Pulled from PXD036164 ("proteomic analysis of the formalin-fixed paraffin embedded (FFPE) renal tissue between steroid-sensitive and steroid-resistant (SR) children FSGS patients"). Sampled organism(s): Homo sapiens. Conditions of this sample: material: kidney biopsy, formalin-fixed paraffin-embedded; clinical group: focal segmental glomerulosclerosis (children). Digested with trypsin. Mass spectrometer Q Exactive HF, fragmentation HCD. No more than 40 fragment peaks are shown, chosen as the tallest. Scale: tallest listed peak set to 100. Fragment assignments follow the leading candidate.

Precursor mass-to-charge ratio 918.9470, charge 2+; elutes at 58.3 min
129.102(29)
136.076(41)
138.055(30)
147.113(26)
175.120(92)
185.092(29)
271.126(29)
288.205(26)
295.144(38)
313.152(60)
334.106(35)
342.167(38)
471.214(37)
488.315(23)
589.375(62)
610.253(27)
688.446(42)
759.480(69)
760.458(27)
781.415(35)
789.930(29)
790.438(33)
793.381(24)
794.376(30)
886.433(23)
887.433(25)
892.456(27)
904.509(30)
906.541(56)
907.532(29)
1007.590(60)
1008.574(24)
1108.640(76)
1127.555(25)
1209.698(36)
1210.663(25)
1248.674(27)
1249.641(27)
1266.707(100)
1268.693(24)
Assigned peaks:
  129.10 y1-H2O
  147.11 y1
  271.13 b2
  342.17 b3
  471.21 b4
Peptide call: [+27.9949]-LEAELGNM[+15.9949]QGLVEDFK, uncertain
Neutral mass: 1835.879 Da